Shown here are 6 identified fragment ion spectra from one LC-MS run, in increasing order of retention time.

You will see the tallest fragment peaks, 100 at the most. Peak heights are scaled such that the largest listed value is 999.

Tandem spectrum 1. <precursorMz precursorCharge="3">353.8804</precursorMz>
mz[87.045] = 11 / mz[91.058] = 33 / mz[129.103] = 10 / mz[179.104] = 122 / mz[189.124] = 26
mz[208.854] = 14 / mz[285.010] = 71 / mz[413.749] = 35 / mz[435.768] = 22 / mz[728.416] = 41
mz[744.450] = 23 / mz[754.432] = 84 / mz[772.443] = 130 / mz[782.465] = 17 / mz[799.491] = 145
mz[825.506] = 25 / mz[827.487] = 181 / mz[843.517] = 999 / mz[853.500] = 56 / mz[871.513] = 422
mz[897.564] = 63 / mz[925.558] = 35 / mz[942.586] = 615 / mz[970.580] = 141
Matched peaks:
- 189.124: y2
- 772.443: b6
- 871.513: b7
- 970.580: b8
- 754.432: b6-H2O
- 853.500: b7-H2O
- 744.450: a6
- 843.517: a7
- 942.586: a8
Ranked matches:
1. REKRTTVVA	90%
Modified residues: none
Protein: Eukaryotic translation initiation factor 3 subunit E (EIF3E, P60228)
Taxon: Homo sapiens
Measured neutral mass: 1058.619 Da

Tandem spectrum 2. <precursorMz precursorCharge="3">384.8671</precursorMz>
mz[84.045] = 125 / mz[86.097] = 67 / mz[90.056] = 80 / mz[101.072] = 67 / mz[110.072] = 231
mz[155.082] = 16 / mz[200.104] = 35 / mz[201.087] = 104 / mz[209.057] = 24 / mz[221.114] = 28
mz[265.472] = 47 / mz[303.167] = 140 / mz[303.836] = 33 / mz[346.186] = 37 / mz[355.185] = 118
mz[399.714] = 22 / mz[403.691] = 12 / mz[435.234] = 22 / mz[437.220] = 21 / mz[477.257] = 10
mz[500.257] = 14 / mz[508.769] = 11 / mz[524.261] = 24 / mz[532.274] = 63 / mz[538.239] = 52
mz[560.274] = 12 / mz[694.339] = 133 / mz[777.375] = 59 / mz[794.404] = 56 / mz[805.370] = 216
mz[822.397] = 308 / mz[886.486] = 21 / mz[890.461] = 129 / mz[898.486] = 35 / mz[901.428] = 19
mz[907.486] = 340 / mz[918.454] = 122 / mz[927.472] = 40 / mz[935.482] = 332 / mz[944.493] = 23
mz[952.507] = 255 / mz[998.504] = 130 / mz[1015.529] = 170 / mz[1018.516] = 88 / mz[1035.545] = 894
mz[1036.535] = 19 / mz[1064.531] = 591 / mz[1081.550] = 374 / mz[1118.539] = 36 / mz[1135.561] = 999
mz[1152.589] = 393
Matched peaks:
- 90.056: y1
- 886.486: y7
- 1015.529: y8
- 538.239: b4
- 694.339: b5
- 822.397: b6
- 935.482: b7
- 532.274: b8²⁺
- 200.104: y2-H2O
- 201.087: y2-NH3
- 435.234: y7-NH3²⁺
- 998.504: y8-NH3
- 805.370: b6-NH3
- 918.454: b7-NH3
- 794.404: a6
- 907.486: a7
- 1152.589: precursor
- 84.045: Imm-E-H2O
- 86.097: Imm-L/I
- 101.072: Imm-Q
- 110.072: Imm-H
Ranked matches:
1. HERDRQLQA	99%
Modified residues: none
Protein: Lymphocyte-specific protein 1 (LSP1, P33241)
Taxon: Homo sapiens
Measured neutral mass: 1151.579 Da

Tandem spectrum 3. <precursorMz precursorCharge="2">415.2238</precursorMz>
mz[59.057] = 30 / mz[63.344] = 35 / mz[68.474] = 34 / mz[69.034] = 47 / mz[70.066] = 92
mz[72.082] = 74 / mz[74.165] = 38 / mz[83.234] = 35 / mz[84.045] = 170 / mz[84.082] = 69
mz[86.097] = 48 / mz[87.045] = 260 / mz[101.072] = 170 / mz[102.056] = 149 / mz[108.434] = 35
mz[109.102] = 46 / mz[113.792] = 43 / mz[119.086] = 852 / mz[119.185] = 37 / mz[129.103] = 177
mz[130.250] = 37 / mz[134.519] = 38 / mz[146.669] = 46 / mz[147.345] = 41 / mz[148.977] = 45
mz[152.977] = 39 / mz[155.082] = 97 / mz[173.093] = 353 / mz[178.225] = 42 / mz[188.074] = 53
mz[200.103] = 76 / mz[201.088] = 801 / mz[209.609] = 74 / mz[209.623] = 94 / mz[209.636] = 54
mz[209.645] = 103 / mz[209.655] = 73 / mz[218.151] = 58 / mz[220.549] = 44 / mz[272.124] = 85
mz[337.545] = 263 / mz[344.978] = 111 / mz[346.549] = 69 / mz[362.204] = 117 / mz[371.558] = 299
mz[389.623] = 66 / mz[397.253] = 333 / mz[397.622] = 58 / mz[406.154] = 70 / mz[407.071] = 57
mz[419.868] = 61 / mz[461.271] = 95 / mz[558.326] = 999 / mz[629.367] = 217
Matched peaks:
- 218.151: y2
- 362.204: y4
- 461.271: y5
- 558.326: y6
- 629.367: y7
- 201.088: b2
- 272.124: b3
- 173.093: a2
- 70.066: Imm-P
- 72.082: Imm-V
- 84.045: Imm-E-H2O
- 84.082: Imm-K-NH3
- 102.056: Imm-E
Ranked matches:
1. AEAPVGSKA	98%
Modified residues: none
Protein: Bromodomain-containing protein 8 (BRD8, Q9H0E9)
Taxon: Homo sapiens
Measured neutral mass: 828.433 Da

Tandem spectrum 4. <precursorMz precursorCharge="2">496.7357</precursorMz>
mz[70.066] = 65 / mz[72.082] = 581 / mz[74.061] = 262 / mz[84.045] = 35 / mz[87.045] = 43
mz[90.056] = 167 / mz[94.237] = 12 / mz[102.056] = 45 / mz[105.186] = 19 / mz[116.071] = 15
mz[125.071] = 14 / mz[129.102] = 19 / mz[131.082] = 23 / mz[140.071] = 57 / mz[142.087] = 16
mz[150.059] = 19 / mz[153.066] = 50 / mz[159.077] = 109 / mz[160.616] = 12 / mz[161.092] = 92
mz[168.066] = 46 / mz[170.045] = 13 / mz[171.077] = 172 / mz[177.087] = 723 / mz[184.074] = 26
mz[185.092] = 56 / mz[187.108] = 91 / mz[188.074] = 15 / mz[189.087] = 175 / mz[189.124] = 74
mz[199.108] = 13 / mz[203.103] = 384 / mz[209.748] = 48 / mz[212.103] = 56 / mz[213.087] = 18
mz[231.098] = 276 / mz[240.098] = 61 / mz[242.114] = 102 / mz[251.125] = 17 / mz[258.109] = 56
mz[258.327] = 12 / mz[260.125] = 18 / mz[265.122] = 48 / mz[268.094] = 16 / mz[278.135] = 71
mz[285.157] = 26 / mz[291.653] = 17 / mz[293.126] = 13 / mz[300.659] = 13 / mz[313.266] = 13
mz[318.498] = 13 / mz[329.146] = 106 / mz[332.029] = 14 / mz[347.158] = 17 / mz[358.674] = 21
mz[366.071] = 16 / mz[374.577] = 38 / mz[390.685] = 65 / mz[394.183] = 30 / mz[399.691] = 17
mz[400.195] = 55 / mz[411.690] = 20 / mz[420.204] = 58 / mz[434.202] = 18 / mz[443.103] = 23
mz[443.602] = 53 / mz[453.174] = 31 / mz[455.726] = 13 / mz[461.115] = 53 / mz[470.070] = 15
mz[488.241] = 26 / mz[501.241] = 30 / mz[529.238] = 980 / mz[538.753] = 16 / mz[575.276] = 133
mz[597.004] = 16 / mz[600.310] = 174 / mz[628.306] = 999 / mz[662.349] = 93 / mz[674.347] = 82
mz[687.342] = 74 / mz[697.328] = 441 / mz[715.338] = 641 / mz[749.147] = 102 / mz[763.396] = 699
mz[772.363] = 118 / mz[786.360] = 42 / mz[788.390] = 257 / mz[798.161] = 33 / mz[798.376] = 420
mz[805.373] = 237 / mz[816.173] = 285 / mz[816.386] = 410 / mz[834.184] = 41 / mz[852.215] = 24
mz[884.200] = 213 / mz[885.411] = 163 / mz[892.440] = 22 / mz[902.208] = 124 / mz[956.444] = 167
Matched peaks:
- 90.056: y1
- 177.087: y2
- 278.135: y3
- 400.195: b3
- 529.238: b4
- 265.122: b4²⁺
- 628.306: b5
- 715.338: b6
- 816.386: b7
- 159.077: y2-H2O
- 260.125: y3-H2O
- 347.158: y4-H2O
- 697.328: b6-H2O
- 798.376: b7-H2O
- 399.691: b7-H2O²⁺
- 885.411: b8-H2O
- 501.241: a4
- 600.310: a5
- 687.342: a6
- 788.390: a7
- 161.092: internal-ST-CO
- 171.077: internal-ST-H2O
- 187.108: internal-VS
- 189.087: internal-ST
- 72.082: Imm-V
- 74.061: Imm-T
- 84.045: Imm-E-H2O
- 102.056: Imm-E
Ranked matches:
1. RENEVSTSA	99%
Modified residues: none
Protein: Chromodomain-helicase-DNA-binding protein 2 (CHD2, O14647)
Taxon: Homo sapiens
Measured neutral mass: 991.457 Da

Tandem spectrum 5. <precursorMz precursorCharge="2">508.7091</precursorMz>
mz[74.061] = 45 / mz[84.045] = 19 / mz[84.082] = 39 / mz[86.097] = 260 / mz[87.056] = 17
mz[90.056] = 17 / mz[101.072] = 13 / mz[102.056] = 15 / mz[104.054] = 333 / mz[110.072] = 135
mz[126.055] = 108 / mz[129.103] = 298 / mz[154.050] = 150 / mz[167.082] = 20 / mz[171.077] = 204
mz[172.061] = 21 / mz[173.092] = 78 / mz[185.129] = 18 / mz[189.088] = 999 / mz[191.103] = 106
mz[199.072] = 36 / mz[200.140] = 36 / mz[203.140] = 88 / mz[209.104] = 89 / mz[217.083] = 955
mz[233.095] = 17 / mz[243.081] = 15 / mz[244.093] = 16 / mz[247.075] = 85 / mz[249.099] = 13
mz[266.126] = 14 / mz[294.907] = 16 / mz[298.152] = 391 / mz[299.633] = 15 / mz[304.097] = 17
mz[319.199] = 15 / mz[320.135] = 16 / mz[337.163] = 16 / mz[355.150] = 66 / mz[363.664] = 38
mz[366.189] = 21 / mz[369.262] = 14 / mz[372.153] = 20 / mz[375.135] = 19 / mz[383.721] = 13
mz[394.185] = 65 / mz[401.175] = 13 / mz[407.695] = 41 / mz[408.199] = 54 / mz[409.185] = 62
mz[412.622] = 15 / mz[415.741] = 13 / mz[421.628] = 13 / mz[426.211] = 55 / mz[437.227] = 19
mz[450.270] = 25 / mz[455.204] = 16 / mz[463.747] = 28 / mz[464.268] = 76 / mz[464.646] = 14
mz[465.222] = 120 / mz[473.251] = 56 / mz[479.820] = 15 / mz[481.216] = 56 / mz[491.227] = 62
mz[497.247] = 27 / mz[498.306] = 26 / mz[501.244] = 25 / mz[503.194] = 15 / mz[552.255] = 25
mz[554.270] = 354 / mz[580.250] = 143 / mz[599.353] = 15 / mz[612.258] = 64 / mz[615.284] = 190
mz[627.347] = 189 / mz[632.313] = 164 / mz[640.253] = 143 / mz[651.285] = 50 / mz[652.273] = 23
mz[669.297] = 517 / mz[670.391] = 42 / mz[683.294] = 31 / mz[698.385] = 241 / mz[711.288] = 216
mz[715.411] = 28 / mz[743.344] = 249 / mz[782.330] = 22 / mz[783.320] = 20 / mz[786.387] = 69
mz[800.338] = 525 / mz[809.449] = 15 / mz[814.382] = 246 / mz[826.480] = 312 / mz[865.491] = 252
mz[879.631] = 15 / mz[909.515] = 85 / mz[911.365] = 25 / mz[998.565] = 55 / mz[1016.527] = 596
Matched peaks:
- 90.056: y1
- 298.152: y3
- 426.211: y4
- 497.247: y5
- 554.270: y6
- 669.297: y7
- 800.338: y8
- 217.083: b2
- 408.199: y4-H2O
- 409.185: y4-NH3
- 651.285: y7-H2O
- 652.273: y7-NH3
- 782.330: y8-H2O
- 911.365: y9-H2O
- 199.072: b2-H2O
- 189.088: a2
- 209.104: internal-HA
- 244.093: internal-DGA
- 247.075: internal-MD
- 266.126: internal-QH
- 304.097: internal-MDG
- 337.163: internal-AQH
- 372.153: internal-DGAQ
- 375.135: internal-MDGA
- 394.185: internal-GAQH
- 84.045: Imm-E-H2O
- 101.072: Imm-Q
- 102.056: Imm-E
- 104.054: Imm-M
- 110.072: Imm-H
Ranked matches:
1. SEMDGAQHAA	99%
Modified residues: none
Protein: NFX1-type zinc finger-containing protein 1 (ZNFX1, Q9P2E3)
Taxon: Homo sapiens
Measured neutral mass: 1015.404 Da

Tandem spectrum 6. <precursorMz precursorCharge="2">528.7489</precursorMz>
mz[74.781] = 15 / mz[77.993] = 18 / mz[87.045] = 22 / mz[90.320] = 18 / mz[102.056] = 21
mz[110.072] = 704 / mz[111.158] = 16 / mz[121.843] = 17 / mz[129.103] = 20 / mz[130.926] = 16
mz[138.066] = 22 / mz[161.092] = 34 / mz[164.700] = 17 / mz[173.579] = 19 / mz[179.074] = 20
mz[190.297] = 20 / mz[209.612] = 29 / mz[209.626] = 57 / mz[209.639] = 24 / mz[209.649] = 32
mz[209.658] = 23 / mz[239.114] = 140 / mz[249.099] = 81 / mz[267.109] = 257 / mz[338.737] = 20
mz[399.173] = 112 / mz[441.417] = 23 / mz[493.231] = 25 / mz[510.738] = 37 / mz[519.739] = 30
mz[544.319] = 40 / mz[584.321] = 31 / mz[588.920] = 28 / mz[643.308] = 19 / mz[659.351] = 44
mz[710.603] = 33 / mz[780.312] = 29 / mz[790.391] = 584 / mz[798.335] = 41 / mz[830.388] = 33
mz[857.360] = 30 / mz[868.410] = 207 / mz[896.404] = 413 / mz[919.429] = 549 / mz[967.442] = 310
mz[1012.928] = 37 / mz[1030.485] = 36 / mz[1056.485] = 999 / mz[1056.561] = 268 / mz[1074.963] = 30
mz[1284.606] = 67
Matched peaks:
- 161.092: y2
- 544.319: y5
- 659.351: y6
- 790.391: y7
- 919.429: y8
- 267.109: b2
- 399.173: b6²⁺
- 896.404: b7
- 967.442: b8
- 249.099: b2-H2O
- 780.312: b6-NH3
- 239.114: a2
- 868.410: a7
- 519.739: precursor-H2O²⁺
- 1056.485: precursor
- 102.056: Imm-E
- 110.072: Imm-H
Ranked matches:
1. HEMDRQVAA	99%
Modified residues: none
Protein: Probable E3 ubiquitin-protein ligase HERC1 (HERC1, Q15751)
Taxon: Homo sapiens
Measured neutral mass: 1055.483 Da

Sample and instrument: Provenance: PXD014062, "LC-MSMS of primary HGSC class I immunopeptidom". The sample material stems from Homo sapiens. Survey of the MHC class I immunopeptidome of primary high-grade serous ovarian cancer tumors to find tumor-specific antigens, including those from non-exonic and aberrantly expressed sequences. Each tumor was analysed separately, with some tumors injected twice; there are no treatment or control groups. Experimental condition: material: ovarian tumor tissue; clinical group: high-grade serous ovarian carcinoma; extract: MHC class I immunoprecipitated peptides (W6/32). The analysis was done without digesting the sample with a protease. Note that the instrument was Q Exactive HF.